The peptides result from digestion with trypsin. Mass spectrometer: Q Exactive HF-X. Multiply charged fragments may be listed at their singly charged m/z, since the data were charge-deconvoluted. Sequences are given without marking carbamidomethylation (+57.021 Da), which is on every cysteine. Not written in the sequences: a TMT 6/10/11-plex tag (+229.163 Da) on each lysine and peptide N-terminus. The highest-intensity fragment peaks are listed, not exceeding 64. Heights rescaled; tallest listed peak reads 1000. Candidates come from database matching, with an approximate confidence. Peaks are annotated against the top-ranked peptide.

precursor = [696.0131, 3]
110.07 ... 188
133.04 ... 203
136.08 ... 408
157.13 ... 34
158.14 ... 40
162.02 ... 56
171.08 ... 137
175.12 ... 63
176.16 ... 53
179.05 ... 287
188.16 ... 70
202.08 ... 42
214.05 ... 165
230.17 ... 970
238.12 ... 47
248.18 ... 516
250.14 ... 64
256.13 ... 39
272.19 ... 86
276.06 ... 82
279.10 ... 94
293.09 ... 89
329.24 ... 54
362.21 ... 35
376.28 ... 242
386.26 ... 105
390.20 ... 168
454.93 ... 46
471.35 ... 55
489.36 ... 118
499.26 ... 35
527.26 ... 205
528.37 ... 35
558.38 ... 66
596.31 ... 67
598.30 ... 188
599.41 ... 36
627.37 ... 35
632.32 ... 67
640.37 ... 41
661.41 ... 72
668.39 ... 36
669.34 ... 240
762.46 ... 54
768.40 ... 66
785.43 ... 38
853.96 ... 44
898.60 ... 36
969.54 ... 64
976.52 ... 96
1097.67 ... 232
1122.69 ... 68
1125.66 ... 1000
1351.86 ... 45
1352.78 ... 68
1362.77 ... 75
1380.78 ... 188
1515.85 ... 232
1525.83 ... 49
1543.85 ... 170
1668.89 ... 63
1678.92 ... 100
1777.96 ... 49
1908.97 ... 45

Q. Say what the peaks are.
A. Imm-H (110.07) | Imm-C(cam) (133.04) | Imm-Y (136.08) | y1 (179.05) | internal SN (202.08) | cleaved tag (230.17) | internal PGT-H2O (238.12) | internal PGT (256.13) | y2-NH3 (276.06) | y2 (293.09) | a1 (362.21) | b1 (390.20) | a2 (499.26) | b2 (527.26) | internal AVK (528.37) | b3 (598.30) | internal AAVK (599.41) | b8²⁺ (640.37) | b4 (669.34) | b5 (768.40) | b11²⁺ (853.96) | a6 (1097.67) | b6 (1125.66) | a9 (1352.78) | b9-H2O (1362.77) | b9 (1380.78) | a10 (1515.85) | b10-H2O (1525.83) | b10 (1543.85)

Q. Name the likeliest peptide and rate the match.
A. CHAAVKPGTYYSNC - high, 99%

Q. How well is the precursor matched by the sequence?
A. Referenced to the computed m/z of 696.0132, the error is -0.1 ppm.

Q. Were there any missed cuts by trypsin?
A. None were missed.

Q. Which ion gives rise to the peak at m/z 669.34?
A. m/z 669.34 is b4: the first 4 residues (CHAA), charge 1+.